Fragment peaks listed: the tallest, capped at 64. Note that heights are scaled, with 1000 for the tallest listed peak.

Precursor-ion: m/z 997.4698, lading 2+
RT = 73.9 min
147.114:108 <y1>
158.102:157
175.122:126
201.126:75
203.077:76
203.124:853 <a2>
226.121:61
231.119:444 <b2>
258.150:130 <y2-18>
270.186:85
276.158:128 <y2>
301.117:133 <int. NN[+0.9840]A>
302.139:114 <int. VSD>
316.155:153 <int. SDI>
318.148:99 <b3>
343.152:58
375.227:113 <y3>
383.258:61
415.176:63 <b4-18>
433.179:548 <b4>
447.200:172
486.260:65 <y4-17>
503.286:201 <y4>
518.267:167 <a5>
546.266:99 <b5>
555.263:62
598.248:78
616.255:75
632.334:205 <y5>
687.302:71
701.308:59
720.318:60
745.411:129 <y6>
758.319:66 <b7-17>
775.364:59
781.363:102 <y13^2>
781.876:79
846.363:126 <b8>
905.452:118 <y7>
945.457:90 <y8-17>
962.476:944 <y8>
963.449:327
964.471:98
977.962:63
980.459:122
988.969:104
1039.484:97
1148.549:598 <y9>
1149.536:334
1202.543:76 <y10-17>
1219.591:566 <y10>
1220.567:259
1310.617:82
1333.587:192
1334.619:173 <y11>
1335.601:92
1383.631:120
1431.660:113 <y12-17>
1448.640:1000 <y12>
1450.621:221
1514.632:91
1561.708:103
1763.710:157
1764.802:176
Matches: {"MVSDINN[+0.9840]AWGC[+57.0215]LEQVEK": "98%"}
Modifications: deamidation on N7 and carbamidomethylation on C11; Calculated mass: 1992.8921 Da; Mass error: +16.5 ppm; Cleavages seen: 15 of 16; Protein match: Alpha-actinin-1 (ACTN1, P12814); Neutral mass: 1992.925 Da; Order not shown by the fragments: M1-V2

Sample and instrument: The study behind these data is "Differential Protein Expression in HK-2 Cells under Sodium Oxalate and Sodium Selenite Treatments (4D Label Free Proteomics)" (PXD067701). The sample under study is from Homo sapiens. Sample details: strain: HK-2; material: cells. The proteins had been digested by trypsin. Mass spectrometer: Q Exactive. Fragmentation method: HCD.